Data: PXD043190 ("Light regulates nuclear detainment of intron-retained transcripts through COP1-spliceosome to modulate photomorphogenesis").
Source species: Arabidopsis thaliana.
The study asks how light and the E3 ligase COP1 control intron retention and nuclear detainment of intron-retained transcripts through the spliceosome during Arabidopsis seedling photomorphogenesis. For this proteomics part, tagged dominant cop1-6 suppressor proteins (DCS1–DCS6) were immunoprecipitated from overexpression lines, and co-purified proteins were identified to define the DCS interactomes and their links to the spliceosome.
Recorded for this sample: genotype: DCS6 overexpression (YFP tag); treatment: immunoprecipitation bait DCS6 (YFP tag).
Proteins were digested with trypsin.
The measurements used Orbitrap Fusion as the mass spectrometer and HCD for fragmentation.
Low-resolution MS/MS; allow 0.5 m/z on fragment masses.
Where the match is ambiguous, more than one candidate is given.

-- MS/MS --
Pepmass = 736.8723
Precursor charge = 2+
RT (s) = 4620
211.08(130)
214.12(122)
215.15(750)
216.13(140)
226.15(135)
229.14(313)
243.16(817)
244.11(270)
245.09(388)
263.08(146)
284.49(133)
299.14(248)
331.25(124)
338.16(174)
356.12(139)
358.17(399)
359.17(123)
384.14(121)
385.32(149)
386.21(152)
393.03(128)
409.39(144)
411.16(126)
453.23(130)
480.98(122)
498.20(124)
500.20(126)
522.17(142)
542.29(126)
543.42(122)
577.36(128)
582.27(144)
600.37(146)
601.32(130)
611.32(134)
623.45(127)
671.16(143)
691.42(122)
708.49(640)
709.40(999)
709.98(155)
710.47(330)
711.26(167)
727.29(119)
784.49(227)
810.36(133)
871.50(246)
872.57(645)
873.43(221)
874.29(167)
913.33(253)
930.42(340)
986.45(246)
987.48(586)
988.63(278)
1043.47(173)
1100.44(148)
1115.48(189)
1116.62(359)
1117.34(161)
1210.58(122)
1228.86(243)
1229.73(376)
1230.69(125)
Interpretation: LEWGNSDQLGQIL
Assignment confidence: 99%
Other candidates: none
Theoretical neutral mass: 1471.7307 Da; Error: -0.4 ppm; Backbone bonds with an ion: 7 of 12; Specificity: one end was not made by the enzyme; Residues whose order the peaks leave open: L1-E2, W3-G4, S6-Q8
Interpreted peaks: 215.15 a2, 243.16 b2, 245.09 y2, 411.16 b3-H2O, 582.27 b5-H2O, 600.37 b5, 873.43 y8, 913.33 b8-NH3, 930.42 b8, 987.48 y9, 988.63 y9 isotope, 1043.47 b9, 1100.44 b10, 1210.58 b11-H2O